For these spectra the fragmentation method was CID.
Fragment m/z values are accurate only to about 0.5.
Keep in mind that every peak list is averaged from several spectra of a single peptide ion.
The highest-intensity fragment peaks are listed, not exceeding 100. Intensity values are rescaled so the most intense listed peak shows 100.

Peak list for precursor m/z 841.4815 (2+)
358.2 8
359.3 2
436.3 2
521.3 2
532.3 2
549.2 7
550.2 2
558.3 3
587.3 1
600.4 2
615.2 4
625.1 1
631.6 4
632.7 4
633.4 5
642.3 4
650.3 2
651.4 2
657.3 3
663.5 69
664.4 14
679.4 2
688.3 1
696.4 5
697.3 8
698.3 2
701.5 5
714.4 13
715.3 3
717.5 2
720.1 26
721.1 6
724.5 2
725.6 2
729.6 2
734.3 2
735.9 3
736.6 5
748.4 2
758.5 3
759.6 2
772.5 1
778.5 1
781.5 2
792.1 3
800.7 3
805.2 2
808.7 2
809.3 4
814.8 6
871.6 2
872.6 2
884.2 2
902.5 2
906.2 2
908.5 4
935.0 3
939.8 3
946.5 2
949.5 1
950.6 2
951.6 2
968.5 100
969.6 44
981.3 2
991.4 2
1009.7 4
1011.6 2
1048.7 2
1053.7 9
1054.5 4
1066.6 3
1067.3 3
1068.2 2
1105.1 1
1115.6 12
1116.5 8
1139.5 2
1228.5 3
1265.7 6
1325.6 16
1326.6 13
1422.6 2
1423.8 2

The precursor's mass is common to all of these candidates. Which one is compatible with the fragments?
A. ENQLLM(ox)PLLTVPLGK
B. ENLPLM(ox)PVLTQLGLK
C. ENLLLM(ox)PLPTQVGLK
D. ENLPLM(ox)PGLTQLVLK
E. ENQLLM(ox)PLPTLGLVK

It's D: ENLPLM(ox)PGLTQLVLK. Number of matched b and y ions: 2 for A, 13 for B, 5 for C, 17 for D and 2 for E.

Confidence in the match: 99%
Fragment assignments:
600.4  y5
701.5  y6
871.6  y8
968.5  y9
1115.6  y10
558.3  y10^2
1325.6  y12
663.5  y12^2
720.1  y13^2
714.4  b6
696.4  b6-H2O
697.3  b6-NH3
698.3  b6-NH3 13C
715.3  b6 13C
969.6  y9 13C
1116.5  y10 13C
1326.6  y12 13C